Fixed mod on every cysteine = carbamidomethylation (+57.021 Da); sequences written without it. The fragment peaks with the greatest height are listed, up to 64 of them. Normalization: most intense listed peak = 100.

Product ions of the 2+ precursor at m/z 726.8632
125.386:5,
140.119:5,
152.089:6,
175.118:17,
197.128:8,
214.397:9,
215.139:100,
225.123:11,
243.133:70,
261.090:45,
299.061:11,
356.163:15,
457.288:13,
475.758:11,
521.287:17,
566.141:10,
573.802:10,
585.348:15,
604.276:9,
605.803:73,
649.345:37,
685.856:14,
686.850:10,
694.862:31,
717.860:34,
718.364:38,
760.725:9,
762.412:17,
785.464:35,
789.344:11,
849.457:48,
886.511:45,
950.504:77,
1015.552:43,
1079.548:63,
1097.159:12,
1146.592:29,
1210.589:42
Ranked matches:
1. EIMETSIQAM[Oxidation]KR - 0.99
Modifications: oxidation on M10
Formula: C59H105N17O21S2
Share of listed intensity explained: 87%
Cleavages seen: 7 of 11
Organism: Homo sapiens
Residues whose order the peaks leave open: E1-I2, S6-I7, A9-K11
Annotation:
  175.118 y1
  521.287 y4
  649.345 y5
  849.457 y7
  950.504 y8
  475.758 y8 2+
  1079.548 y9
  1210.589 y10
  605.803 y10 2+
  243.133 b2
  457.288 y4-CH4SO
  585.348 y5-CH4SO
  785.464 y7-CH4SO
  886.511 y8-CH4SO
  1015.552 y9-CH4SO
  1146.592 y10-CH4SO
  573.802 y10-CH4SO 2+
  225.123 b2-H2O
  356.163 b3-H2O
  215.139 a2
  694.862 parent-CH4SO 2+
  717.860 parent-H2O 2+
  261.090 internal ME
  718.364 parent-H2O 2+ iso1

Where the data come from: Sample organism: Homo sapiens. Tandem mass spectra were obtained by HCD.